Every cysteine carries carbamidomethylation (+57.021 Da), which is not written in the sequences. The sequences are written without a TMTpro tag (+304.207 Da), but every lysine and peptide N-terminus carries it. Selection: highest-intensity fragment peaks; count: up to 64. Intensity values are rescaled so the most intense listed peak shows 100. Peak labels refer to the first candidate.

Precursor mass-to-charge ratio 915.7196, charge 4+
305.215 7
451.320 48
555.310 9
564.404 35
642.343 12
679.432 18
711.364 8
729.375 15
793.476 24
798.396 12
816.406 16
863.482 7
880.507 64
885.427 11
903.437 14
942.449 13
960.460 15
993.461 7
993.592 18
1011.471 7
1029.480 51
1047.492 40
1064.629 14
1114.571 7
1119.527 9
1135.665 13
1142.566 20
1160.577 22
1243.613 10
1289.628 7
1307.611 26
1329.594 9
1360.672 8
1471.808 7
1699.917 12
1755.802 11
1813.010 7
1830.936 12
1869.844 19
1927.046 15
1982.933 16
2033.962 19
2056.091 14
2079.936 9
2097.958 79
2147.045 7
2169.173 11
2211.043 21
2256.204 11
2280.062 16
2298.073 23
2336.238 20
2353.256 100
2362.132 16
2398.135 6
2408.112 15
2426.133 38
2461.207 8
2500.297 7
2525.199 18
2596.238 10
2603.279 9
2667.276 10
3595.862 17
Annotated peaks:
mz,ion
451.320,y1 +K
564.404,y2 +L
679.432,y3 +D
793.476,y4 +N
880.507,y5 +S
993.592,y6 +I
1064.629,y7 +A
1135.665,y8 +A
1699.917,y13
1813.010,y14 +L
1927.046,y15 +N
2056.091,y16 +E
2169.173,y17 +L
2256.204,y18 +S
2353.256,y19 +P
2500.297,y20 +M[+15.9949]
555.310,b2 +SY
642.343,b3 +S
729.375,b4 +S
816.406,b5 +S
903.437,b6 +S
960.460,b7 +G
1047.492,b8 +S
1160.577,b9 +L
1307.611,b10 +M[+15.9949]
2097.958,b17
2211.043,b18 +L
2298.073,b19 +S
2426.133,b20 +Q
2525.199,b21 +V
2596.238,b22 +A
2667.276,b23 +A
863.482,y5-NH3
2336.238,y19-NH3
711.364,b4-H2O
798.396,b5-H2O
885.427,b6-H2O
942.449,b7-H2O
1029.480,b8-H2O
1142.566,b9-H2O
1243.613,b10-CH4SO
2033.962,b17-CH4SO
2079.936,b17-H2O
2147.045,b18-CH4SO
2280.062,b19-H2O
2362.132,b20-CH4SO
2408.112,b20-H2O
2461.207,b21-CH4SO
2603.279,b23-CH4SO
2398.135,a20
305.215,intact tag
Peptide: SYSSSSGSLM[+15.9949]PSLENLDLSQVAAISNDLK with a sodium ion in place of a proton (+21.982 Da) (unlocalised)
Match confidence: very likely
Close rivals: none found

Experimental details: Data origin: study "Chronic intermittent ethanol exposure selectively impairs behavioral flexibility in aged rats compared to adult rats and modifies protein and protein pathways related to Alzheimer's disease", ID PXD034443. The sample material stems from Rattus norvegicus. Sample details: material: hippocampus; time: aged (70 weeks old at start); tmt mix: ethanol gavage and water gavage rats; fraction: 3. The digest was prepared with trypsin. The mass spectrometer used for acquisition was Q Exactive HF.